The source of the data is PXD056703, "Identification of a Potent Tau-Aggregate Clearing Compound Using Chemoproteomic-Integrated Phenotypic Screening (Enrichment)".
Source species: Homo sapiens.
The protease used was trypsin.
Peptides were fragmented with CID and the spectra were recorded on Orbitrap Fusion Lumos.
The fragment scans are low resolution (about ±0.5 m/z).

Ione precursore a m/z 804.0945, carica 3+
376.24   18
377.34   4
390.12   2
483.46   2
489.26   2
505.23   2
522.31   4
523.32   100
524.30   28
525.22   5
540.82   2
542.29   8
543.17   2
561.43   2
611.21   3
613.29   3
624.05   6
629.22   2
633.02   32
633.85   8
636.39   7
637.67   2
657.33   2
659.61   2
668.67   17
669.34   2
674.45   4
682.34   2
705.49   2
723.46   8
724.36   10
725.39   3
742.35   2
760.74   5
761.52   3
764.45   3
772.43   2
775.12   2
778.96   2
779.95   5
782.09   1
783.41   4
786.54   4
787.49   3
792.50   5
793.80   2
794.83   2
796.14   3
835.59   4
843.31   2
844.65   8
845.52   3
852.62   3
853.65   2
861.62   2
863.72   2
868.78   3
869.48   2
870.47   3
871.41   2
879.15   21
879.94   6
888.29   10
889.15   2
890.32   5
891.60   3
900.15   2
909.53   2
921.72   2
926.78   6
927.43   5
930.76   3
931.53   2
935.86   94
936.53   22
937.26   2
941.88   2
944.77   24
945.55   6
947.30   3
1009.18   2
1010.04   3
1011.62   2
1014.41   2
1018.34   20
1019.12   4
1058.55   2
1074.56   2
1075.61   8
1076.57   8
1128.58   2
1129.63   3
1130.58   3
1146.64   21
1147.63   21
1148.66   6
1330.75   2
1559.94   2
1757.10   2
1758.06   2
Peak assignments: 376.24 (y1), 377.34 (y1 isotope), 523.32 (y2), 524.30 (y2 isotope), 561.43 (b5), 613.29 (b12-H2O++), 633.02 (y9++), 636.39 (y3), 668.67 (y10++), 674.45 (b6), 705.49 (y4-H2O), 723.46 (y4), 779.95 (b15++), 844.65 (b16++), 852.62 (y5), 853.65 (y5 isotope), 879.15 (b17-H2O++), 888.29 (b17++), 890.32 (b8), 935.86 (b18-H2O++), 944.77 (b18++), 1018.34 (b19++), 1075.61 (b10), 1128.58 (b11-H2O), 1146.64 (b11)
Best match: LYIGNLSENAAPSDLESIFK[+229.1629] - 0.99
PTMs: a TMT 6/10/11-plex tag on K20 | Calculated mass: 2409.2630 Da | Precursor error: -0.6 ppm | Cleavages seen: 10 of 19 | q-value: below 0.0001 | Protein match: Insulin-like growth factor 2 mRNA-binding protein 3 (IGF2BP3, O00425) | Taxon: Homo sapiens | Order taken from the database: L1-N5, S7-E8, N9-A10, P12-L15